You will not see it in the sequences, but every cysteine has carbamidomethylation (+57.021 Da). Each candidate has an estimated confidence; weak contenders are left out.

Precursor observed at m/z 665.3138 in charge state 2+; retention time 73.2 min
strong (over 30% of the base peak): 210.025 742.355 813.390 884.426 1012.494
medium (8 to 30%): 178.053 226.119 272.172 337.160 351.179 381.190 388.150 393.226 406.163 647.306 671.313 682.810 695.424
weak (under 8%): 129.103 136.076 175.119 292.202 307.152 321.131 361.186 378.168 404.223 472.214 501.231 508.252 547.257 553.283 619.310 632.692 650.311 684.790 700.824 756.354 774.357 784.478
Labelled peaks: 175.119 = y1; 393.226 = y3; 508.252 = y4; 671.313 = y5; 742.355 = y6; 813.390 = y7; 884.426 = y8; 1012.494 = y9; 226.119 = internal PQ; 136.076 = immonium Y
Assignment: YGPQAAAYDAFR
Chance of being right: 99%
Precursor error: -1.4 ppm; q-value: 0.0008; Taxon: Chlamydomonas reinhardtii; Neutral mass: 1328.613 Da; Peptide ends: one end was not made by the enzyme

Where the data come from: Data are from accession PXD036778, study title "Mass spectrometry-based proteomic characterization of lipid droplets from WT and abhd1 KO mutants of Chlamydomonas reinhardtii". The sample was obtained from Chlamydomonas reinhardtii. The sample was digested using trypsin. The peptides were measured on Q Exactive HF.